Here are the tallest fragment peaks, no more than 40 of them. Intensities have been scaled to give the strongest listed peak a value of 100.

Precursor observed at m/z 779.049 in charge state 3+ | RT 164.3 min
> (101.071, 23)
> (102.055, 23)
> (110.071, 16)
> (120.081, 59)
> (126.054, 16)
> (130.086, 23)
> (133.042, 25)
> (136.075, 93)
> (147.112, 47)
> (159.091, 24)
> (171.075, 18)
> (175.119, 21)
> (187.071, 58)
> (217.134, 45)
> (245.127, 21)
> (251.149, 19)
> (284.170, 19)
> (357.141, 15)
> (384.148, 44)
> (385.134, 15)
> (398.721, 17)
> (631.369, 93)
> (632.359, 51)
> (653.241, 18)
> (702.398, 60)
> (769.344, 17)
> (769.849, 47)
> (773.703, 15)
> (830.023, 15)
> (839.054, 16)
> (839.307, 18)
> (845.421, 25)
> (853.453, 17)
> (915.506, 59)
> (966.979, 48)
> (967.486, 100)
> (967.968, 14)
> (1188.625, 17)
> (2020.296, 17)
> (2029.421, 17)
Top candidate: QSGEPFLQDGSC(cam)INVAPHLHK at M+1
Confidence: strong
Other contenders: -
Calculated mass: 2333.1223 Da
Share of listed intensity explained: 59%
Bonds covered: 7 of 20
Protein's organism: Homo sapiens
Precursor neutral mass: 2334.125 Da (M+1 peak)
Order not fixed by the main ion series: Q1-E4, P5-S11, C12-I13, N14-V15, P17-L19
Ion assignments:
967.486	y17^2+ 13C
631.369	y5
702.398	y6
120.081	Imm-F
915.506	y8
187.071	internal GE
966.979	y17^2+
147.112	y1
384.148	b4-H2O
133.042	Imm-C(cam)
102.055	Imm-E
130.086	y1-NH3
101.071	a1
245.127	a3
251.149	internal HL
284.170	y2
1188.625	y10
110.071	Imm-H
385.134	b4-NH3

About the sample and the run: The sample is from Homo sapiens. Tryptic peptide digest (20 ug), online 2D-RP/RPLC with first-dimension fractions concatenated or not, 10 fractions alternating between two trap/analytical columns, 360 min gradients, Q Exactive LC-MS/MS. Conditions of this sample: fraction: 05. Enzymatic digestion was performed using trypsin. These are HCD spectra.